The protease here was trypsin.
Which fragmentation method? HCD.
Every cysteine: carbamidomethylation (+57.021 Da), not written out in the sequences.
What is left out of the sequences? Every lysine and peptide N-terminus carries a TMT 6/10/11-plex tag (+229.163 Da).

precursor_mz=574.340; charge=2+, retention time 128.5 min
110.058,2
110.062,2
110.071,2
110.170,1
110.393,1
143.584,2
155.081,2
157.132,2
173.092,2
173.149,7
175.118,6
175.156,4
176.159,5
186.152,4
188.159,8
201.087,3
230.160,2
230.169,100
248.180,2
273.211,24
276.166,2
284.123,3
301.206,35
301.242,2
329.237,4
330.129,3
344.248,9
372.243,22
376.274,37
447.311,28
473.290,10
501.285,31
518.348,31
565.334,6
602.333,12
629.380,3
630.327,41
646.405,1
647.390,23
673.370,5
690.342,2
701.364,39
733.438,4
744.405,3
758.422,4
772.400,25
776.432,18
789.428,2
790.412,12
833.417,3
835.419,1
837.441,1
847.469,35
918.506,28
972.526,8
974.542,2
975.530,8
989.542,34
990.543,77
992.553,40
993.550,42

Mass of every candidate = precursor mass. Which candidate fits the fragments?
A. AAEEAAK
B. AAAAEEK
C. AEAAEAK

Answer A: AAEEAAK. For the b and y ions, the match counts are 12 for A, 6 for B and 8 for C.

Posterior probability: 0.99
Labelled peaks: int. AE-CO at 173.092 | int. AE at 201.087 | tag ion at 230.169 | a1 at 273.211 | b1 at 301.206 | int. AEE at 330.129 | a2 at 344.248 | b2 at 372.243 | y1 at 376.274 | y2 at 447.311 | a3 at 473.290 | b3 at 501.285 | y3 at 518.348 | precursor-H2O^2 at 565.334 | a4 at 602.333 | y4-H2O at 629.380 | b4 at 630.327 | y4 at 647.390 | a5 at 673.370 | b5 at 701.364 | a6 at 744.405 | y5-H2O at 758.422 | b6 at 772.400 | y5 at 776.432 | y6 at 847.469